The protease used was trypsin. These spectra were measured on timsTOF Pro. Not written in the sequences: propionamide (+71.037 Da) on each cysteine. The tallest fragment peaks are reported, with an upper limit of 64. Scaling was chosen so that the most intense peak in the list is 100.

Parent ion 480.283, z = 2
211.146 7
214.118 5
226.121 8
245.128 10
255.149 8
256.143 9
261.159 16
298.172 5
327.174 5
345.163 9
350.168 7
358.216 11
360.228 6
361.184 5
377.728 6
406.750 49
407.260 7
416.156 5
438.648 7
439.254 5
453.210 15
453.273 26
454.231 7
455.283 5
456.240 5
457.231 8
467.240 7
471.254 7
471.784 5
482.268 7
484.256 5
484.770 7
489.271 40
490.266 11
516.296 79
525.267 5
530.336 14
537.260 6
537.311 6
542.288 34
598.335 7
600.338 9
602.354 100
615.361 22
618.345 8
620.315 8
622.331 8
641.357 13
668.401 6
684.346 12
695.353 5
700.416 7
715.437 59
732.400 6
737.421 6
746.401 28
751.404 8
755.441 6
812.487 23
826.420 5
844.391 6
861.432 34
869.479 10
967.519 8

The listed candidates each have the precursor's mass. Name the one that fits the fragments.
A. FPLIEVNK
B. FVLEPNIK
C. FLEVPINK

Option A, FPLIEVNK.

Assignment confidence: 99%
Matched peaks: 245.128 is b2, 261.159 is y2, 358.216 is b3, 360.228 is y3, 406.750 is y7++, 453.273 is int PLIE, 471.254 is y4-H2O, 489.271 is y4, 600.338 is b5, 602.354 is y5, 715.437 is y6, 812.487 is y7